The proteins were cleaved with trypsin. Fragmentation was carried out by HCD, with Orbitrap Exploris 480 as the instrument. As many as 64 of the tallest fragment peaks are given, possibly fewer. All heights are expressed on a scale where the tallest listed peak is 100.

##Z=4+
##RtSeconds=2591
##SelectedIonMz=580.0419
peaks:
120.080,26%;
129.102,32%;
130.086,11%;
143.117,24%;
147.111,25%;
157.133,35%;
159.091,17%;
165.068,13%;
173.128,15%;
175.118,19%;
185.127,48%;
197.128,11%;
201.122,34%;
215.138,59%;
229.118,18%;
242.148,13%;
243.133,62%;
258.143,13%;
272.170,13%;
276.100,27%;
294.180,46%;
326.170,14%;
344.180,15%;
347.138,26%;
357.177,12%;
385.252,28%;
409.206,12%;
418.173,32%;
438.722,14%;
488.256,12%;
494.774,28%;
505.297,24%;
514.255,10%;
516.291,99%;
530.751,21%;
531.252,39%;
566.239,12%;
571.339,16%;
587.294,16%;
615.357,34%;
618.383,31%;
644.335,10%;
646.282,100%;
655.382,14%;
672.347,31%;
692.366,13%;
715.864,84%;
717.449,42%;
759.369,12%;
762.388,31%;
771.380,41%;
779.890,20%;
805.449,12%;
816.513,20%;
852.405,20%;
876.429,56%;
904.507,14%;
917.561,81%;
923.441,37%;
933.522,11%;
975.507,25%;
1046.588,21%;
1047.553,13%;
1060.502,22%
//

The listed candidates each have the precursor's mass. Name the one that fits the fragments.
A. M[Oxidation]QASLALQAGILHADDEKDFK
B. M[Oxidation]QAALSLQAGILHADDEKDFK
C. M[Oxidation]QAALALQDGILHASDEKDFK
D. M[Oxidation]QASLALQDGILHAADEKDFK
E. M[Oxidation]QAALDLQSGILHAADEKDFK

The answer is M[Oxidation]QAALDLQSGILHAADEKDFK, option E. Number of matched b and y ions: 5 for A, 7 for B, 7 for C, 11 for D and 17 for E.

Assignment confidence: 99%
Fragment matches:
120.080: immonium F
129.102: y1-H2O
130.086: y1-NH3
147.111: y1
258.143: internal-SGI
276.100: b2
294.180: y2
347.138: b3
357.177: internal-DLQ
409.206: y3
418.173: b4
530.751: y9²⁺
531.252: b5
587.294: y10²⁺
646.282: b6
672.347: y12²⁺
715.864: y13²⁺
759.369: b7
771.380: y14-NH3²⁺
779.890: y14²⁺
852.405: y7
923.441: y8
1060.502: y9